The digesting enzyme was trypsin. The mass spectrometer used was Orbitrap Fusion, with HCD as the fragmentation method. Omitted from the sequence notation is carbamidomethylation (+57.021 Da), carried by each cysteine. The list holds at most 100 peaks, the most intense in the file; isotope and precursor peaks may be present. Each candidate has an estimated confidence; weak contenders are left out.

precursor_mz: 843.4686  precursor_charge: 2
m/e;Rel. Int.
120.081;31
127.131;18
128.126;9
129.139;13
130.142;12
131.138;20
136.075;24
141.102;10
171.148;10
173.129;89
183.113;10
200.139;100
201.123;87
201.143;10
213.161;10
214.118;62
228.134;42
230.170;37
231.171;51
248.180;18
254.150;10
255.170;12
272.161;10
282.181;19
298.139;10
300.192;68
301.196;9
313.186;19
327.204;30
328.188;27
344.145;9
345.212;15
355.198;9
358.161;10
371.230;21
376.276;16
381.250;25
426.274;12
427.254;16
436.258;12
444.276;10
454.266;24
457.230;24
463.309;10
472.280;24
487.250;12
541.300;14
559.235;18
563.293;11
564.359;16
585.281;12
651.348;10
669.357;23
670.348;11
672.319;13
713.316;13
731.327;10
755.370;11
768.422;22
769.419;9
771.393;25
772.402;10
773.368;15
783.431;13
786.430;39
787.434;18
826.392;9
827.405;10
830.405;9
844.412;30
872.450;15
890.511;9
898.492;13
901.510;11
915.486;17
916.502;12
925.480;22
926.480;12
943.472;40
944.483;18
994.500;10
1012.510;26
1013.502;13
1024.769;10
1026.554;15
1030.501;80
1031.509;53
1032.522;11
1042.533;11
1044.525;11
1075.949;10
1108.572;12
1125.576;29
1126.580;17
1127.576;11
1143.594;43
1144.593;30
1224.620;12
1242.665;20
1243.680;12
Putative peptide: SLVATSQVEDLVVNLV (99%)
PTMs: none; Theoretical neutral mass: 1684.9247 Da; Backbone bonds with an ion: 11 of 15; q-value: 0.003; Precursor neutral mass: 1684.923 Da; Order not shown by the fragments: S1-L2, S6-V8, L15-V16
Fragment matches:
- 200.139: internal-QV-28
- 173.129: a2
- 201.123: b2
- 1030.501: b10
- 300.192: b3
- 214.118: internal-VN
- 1031.509: b10 iso1
- 231.171: y2
- 1143.594: b11
- 228.134: internal-QV
- 786.430: b8
- 327.204: y3-18
- 1144.593: b11 iso1
- 1125.576: b11-18
- 328.188: y3-17
- 1012.510: b10-18
- 472.280: b5
- 457.230: internal-VEDL
- 454.266: b5-18
- 669.357: b7-18
- 768.422: b8-18
- 371.230: b4
- 1242.665: b12
- 313.186: internal-VVN
- 282.181: b3-18
- 787.434: b8 iso1
- 1126.580: b11-18 iso1
- 915.486: b9
- 427.254: y4-17
- 345.212: y3
- 541.300: b6-18
- 426.274: y4-18
- 670.348: b7-17
- 1127.576: b11-18 iso2
- 201.143: internal-QV-28 iso1
- 213.161: y2-18
- 444.276: y4
- 254.150: internal-VAT-18
- 272.161: internal-VAT
- 183.113: b2-18
- 358.161: internal-EDL
- 344.145: internal-VED
- 769.419: b8-18 iso1
- 301.196: b3 iso1